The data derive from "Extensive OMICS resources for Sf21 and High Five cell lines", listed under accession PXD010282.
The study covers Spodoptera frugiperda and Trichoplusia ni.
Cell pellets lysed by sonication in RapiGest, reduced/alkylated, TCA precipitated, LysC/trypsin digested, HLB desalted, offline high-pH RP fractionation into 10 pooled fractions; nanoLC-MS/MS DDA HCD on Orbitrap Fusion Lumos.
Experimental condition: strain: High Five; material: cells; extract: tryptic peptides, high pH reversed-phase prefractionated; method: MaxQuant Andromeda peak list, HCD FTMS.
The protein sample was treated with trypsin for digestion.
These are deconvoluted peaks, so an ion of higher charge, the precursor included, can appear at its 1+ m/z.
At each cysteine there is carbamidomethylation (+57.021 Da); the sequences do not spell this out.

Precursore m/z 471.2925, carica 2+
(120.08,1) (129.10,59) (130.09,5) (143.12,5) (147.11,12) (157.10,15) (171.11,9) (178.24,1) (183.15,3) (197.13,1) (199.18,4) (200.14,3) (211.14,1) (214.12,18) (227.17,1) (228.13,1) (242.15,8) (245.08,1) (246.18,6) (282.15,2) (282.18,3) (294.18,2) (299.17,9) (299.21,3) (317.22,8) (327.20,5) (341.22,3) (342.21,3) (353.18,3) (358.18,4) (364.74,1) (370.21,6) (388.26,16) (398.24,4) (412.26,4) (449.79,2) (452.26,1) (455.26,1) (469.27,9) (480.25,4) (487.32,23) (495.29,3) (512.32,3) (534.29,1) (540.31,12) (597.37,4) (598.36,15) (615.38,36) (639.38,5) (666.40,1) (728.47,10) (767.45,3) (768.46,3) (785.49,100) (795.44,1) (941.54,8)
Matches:
1. [Carbamyl]-IGLQVAAVK | 85%
Modified residues: carbamylation on the N-terminus; Formula: C42H76N12O12; Monoisotopic mass: 940.5706 Da; Error: -0.1 ppm; Observed mass: 940.570 Da; Order taken from the database: none
Fragment annotation: [(147.11, "y(1)"), (246.18, "y(2)"), (317.22, "y(3)"), (388.26, "y(4)"), (487.32, "y(5)"), (615.38, "y(6)"), (728.47, "y(7)"), (364.74, "y(7)^2"), (785.49, "y(8)"), (157.10, "b(1)"), (214.12, "b(2)"), (327.20, "b(3)"), (130.09, "y(1)-NH3"), (598.36, "y(6)-NH3"), (768.46, "y(8)-NH3"), (129.10, "a(1)"), (299.21, "a(3)"), (143.12, "internal-GL-CO"), (171.11, "internal-GL"), (200.14, "internal-QV-CO"), (228.13, "internal-QV"), (242.15, "internal-LQ"), (299.17, "internal-GLQ"), (341.22, "internal-LQV"), (370.21, "internal-QVAA"), (398.24, "internal-GLQV"), (412.26, "internal-LQVA")]